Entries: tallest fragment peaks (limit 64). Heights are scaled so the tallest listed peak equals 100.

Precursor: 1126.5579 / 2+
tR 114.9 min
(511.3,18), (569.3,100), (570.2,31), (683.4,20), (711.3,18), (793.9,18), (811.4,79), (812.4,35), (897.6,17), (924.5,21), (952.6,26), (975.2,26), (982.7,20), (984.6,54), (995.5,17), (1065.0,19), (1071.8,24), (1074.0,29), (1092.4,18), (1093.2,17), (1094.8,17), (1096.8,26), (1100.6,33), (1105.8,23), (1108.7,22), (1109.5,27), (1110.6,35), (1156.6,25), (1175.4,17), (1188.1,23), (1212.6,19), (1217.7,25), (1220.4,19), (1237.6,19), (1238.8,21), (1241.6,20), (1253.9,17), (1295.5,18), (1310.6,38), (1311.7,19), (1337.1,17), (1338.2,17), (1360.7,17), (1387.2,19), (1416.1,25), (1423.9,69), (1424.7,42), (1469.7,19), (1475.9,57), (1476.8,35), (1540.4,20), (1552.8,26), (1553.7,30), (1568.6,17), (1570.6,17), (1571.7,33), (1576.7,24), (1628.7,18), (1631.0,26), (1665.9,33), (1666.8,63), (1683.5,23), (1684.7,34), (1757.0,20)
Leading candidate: unassigned
Neutral mass: 2251.101 Da

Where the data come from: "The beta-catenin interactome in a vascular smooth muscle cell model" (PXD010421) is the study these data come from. This one is from Rattus norvegicus. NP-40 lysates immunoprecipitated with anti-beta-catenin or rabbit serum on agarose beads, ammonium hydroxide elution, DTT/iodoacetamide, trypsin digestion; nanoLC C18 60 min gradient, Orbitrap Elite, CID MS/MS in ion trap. Conditions of this sample: strain: A10 (ATCC CRL-1476); material: aortic vascular smooth muscle cells; medium: high glucose DMEM with 10% fetal bovine serum; treatment: rabbit serum control pull-down; extract: immunoprecipitate eluate. The enzyme used for digestion was trypsin. Note that the data were acquired on LTQ Orbitrap Elite with CID fragmentation. Expect fragment mass errors of up to 0.5 m/z.